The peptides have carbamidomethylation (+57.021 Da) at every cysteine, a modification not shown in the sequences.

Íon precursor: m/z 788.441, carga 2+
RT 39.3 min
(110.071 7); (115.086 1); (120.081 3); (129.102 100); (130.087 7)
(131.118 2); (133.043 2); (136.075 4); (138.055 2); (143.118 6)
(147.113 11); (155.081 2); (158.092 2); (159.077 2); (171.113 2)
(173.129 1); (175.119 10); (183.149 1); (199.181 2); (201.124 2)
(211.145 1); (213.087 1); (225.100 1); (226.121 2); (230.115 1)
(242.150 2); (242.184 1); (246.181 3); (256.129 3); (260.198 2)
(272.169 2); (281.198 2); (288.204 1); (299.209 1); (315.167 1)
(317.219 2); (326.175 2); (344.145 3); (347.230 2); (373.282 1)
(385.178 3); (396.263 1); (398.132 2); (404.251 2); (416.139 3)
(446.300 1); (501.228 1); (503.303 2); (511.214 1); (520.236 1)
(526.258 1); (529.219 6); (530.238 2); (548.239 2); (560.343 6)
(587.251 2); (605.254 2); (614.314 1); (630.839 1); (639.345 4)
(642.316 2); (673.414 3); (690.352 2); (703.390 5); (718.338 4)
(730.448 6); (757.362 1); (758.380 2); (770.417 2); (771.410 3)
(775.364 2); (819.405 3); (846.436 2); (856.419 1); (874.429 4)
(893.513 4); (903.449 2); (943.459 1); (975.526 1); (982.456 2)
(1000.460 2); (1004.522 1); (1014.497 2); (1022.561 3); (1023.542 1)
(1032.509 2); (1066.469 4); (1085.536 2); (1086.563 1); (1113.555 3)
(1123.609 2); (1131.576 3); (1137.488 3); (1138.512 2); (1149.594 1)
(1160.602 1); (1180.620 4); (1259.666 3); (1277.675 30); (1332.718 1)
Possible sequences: {"GLKPGTEYGIGVSAVK": "confident"}
Bond coverage: 13 of 15; Organism: Oryctolagus cuniculus; Order not shown by the fragments: G1-L2, G11-V12
Peak labels:
129.102  y1-H2O
130.087  y1-NH3
136.075  Imm-Y
143.118  a2
147.113  y1
171.113  b2
246.181  y2
256.129  int. PGT
281.198  b3-H2O
299.209  b3
315.167  int. GVSA
317.219  y3
396.263  b4
404.251  y4
548.239  int. PGTEY
560.343  y6
605.254  int. PGTEYG
639.345  y13(2+)
703.390  y14(2+)
730.448  y8
846.436  b8
893.513  y9
903.449  b9
1022.561  y10
1123.609  y11
1180.620  y12
1259.666  b13
1277.675  y13

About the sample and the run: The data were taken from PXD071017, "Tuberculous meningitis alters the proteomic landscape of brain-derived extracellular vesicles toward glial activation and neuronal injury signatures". The sample was sourced from Oryctolagus cuniculus. Brain tissue EVs isolated by differential centrifugation and size exclusion chromatography; SDS solubilization, trypsin/LysC digestion, C18 desalting; nanoLC-MS/MS on Orbitrap Exploris 240, 110 min gradient, label-free. Sample details: material: brain-derived extracellular vesicles. enzyme=trypsin. The instrument in this experiment was Orbitrap Exploris 240.